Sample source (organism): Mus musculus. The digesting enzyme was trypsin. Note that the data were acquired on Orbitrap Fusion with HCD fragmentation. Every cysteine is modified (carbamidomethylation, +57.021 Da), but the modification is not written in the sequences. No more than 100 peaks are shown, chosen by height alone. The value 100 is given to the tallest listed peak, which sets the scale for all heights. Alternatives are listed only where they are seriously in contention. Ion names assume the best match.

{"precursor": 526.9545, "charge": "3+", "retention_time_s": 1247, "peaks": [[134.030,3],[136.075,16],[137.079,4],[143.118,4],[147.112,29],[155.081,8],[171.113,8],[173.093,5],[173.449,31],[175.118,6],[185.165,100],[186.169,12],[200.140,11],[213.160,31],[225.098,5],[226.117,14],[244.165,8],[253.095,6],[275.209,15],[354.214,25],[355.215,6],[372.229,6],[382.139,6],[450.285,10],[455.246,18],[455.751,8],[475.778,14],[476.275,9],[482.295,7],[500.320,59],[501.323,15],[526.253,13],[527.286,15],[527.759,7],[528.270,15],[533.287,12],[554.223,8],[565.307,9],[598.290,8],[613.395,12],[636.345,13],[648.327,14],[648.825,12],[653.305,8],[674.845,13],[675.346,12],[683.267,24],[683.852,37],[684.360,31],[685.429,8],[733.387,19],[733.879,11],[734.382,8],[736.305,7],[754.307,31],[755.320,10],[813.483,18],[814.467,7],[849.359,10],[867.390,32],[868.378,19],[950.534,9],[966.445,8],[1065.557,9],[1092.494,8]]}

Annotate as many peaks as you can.
y1 +K = 147.112; y2 +K = 275.209; y5 +PGA = 500.320; y6 +L = 613.395; y8 +EA = 813.483; y9 +H = 950.534; y9 2+ = 475.778; y10 +D = 1065.557; y10 2+ = 533.287; y12 2+ +TE = 648.327; y13 2+ +A = 683.852; y14 2+ +V = 733.387; b2 +IV = 213.160; b9 = 966.445; y13-H2O 2+ = 674.845; a2 = 185.165; internal VA-CO = 143.118; internal PG = 155.081; internal VA = 171.113; internal AT = 173.093; internal AK = 200.140; internal DH-CO = 225.098; internal PGA = 226.117; internal DH = 253.095; internal PGAK = 354.214; a2 13C = 186.169; internal PGAK 13C = 355.215; y5 13C = 501.323; y12 2+ 13C = 648.825; y13-H2O 2+ 13C = 675.346; y13 2+ 13C = 684.360

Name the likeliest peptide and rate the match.
IVATEDHEALPGAKK 99%

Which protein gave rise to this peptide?
N-acetylaspartate synthetase (Nat8l, Q3UGX3), residues 14 to 28.

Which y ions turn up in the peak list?
y1, y2, y5, y6, y8, y9, y10, y12, y13 and y14.

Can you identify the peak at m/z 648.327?
That's y12 2+ at m/z 648.327, in other words the last 12 residues (TEDHEALPGAKK), charge 2+.